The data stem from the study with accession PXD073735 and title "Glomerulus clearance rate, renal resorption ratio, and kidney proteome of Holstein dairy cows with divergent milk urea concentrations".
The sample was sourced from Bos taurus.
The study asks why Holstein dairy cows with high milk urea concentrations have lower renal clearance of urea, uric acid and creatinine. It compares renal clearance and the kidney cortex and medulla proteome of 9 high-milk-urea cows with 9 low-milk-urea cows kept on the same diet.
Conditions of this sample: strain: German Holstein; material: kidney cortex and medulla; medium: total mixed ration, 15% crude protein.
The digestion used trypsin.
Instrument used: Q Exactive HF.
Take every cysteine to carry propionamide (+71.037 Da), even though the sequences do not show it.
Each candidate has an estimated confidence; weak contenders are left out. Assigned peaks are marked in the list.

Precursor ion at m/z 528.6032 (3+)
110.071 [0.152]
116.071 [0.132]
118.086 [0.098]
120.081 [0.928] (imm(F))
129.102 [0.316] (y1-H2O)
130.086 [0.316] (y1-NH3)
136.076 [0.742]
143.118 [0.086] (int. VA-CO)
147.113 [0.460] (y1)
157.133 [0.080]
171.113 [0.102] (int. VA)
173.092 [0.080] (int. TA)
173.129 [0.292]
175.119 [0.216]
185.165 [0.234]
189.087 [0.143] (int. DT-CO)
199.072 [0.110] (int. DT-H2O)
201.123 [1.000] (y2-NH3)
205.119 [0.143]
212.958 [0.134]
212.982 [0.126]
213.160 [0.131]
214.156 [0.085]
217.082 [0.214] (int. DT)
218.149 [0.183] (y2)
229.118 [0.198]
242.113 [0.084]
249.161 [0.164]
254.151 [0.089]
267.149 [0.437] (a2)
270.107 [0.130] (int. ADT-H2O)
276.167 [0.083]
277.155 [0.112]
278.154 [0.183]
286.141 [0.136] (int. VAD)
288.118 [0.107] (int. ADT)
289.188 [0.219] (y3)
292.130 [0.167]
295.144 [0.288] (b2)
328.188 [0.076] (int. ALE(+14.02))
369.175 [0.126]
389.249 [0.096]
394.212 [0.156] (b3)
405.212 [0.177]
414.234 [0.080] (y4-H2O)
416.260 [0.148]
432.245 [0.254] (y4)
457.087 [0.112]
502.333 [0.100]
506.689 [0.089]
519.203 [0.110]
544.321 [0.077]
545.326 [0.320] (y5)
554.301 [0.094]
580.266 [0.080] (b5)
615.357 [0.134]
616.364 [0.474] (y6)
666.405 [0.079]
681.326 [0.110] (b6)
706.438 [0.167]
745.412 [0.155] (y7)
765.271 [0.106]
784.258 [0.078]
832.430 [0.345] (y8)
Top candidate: FFVADTASEALE(+14.02)AAK
Confidence in the match: 90%
Formula: C72H110N16O24
Calculated monoisotopic mass: 1582.7879 Da
Error: -0.1 ppm
Matched intensity: 58%
Backbone bonds with an ion: 12 of 14
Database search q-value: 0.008
Species: Bos taurus
Residues the ladder does not order: A4-D5